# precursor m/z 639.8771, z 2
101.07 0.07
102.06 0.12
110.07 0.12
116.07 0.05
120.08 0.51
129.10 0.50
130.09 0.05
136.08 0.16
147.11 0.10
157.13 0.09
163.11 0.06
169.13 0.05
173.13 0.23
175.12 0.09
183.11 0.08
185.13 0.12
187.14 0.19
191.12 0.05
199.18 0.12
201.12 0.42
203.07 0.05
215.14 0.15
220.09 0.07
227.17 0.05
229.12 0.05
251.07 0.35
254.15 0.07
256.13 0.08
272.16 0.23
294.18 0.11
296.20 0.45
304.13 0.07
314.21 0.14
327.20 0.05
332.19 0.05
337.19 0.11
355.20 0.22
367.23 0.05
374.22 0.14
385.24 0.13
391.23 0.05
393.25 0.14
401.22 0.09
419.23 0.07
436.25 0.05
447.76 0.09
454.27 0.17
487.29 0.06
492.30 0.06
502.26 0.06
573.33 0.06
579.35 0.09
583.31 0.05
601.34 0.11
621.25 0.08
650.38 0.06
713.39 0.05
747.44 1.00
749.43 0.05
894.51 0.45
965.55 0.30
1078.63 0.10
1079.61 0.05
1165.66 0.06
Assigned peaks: y1 +K at 147.11, y2 +F at 294.18, y3 +V at 393.25, y5 +SV at 579.35, y7 +PA at 747.44, y7^2+ at 374.22, y8 +F at 894.51, y8^2+ at 447.76, y9 +A at 965.55, y10 +L at 1078.63, y11 +S at 1165.66, b2 +LS at 201.12, b3 +L at 314.21, b4 +A at 385.24, y1-H2O at 129.10, y1-NH3 at 130.09, b2-H2O at 183.11, b3-H2O at 296.20, b4-H2O at 367.23, a2 at 173.13, int(LA-CO) at 157.13, int(LA) at 185.13, int(SLA-H2O) at 254.15, int(PAS) at 256.13, int(SLA) at 272.16, int(LAF) at 332.19, int(PASV) at 355.20, int(SLAF) at 419.23, int(PASVV) at 454.27, int(PASVVF) at 601.34, immonium F at 120.08
Interpretation: LSLAFPASVVFK
Match probability: 99%
Formula: C63H99N13O15; Calculated mass: 1277.7384 Da; Precursor error: +1.0 ppm; Intensity explained: 70%; Bonds covered: 9 of 11; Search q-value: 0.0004; Order taken from the database: P6-A7, S8-V9

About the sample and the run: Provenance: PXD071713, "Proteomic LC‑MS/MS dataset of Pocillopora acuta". The material is from Pocillopora acuta. Recorded for this sample: material: whole larvae (pool of 10); time: planula larva. The digest was prepared with trypsin. For these measurements the instrument was Q Exactive HF and fragmentation was done by HCD.